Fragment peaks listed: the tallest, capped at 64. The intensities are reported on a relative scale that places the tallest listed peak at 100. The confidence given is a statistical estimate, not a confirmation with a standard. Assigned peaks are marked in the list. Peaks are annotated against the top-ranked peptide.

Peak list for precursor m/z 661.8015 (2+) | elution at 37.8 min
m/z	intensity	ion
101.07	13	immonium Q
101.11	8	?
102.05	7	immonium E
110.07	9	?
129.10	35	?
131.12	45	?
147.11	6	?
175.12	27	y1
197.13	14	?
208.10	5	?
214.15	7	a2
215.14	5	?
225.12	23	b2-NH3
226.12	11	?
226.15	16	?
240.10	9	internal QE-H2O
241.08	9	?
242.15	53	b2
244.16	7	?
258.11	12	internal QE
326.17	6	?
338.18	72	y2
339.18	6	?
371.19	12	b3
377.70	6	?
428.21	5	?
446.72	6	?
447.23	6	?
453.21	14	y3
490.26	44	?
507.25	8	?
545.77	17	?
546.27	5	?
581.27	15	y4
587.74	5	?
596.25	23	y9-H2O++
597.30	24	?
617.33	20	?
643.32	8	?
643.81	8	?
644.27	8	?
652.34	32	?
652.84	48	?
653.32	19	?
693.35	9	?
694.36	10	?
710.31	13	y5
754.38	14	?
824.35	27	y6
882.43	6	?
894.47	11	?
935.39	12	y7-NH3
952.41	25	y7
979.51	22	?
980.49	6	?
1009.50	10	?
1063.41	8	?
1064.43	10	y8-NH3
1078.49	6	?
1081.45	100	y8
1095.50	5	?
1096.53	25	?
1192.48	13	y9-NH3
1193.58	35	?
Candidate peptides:
* IQEQNEQDYR, high, 99%
Modifications: none
Chemical formula: C54H83N17O22
Calculated mass: 1321.5899 Da
Precursor mass error: -1.1 ppm
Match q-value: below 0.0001
Protein: Centrosomal protein of 152 kDa (CEP152, O94986)
Residues: 971-980
Protein's organism: Homo sapiens
Neutral mass: 1321.588 Da

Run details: The study covers Homo sapiens and Mus musculus. The peptides result from digestion with trypsin. Spectrometer: Q Exactive.